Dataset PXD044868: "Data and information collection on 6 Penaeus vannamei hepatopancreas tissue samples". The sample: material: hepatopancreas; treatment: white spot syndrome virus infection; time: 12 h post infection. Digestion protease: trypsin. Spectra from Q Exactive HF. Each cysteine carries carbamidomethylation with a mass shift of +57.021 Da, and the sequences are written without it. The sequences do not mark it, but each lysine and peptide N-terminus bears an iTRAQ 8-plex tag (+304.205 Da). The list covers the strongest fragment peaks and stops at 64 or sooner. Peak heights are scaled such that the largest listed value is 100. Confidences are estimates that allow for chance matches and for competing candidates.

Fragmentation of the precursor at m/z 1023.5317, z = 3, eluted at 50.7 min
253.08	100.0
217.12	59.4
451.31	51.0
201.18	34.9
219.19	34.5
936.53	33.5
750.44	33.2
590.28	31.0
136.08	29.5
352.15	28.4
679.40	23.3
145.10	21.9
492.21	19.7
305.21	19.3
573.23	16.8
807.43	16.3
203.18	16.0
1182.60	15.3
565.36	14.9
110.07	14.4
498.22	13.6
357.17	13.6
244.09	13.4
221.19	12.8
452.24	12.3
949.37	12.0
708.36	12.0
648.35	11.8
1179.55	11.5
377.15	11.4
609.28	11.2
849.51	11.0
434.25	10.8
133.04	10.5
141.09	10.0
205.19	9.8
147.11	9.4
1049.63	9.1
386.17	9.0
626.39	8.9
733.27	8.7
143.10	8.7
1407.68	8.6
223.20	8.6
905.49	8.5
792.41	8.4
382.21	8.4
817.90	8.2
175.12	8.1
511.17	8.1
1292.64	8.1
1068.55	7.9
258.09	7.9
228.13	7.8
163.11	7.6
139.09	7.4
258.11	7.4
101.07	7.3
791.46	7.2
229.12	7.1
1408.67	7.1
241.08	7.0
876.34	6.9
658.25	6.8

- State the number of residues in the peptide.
  It contains 21 residues.

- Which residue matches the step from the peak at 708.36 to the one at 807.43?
  Taking the difference yields 99.07, in agreement with valine (V), residue mass 99.07.

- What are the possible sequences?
  M(ox)QQVENELDQVQEQLSVANNK
Match probability: 99%

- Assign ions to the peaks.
  * 451.31 = y1
* 936.53 = y6
* 750.44 = y4
* 679.40 = y3
* 807.43 = b4
* 565.36 = y2
* 452.24 = b1
* 708.36 = b3
* 1179.55 = b7
* 849.51 = y5
* 1049.63 = y7
* 386.17 = QEQ internal
* 1407.68 = b9
* 1292.64 = b8
* 101.07 = imm Q

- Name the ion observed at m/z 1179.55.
  The ion observed at m/z 1179.55 is b7. It represents the first 7 residues (MQQVENE), charge 1+.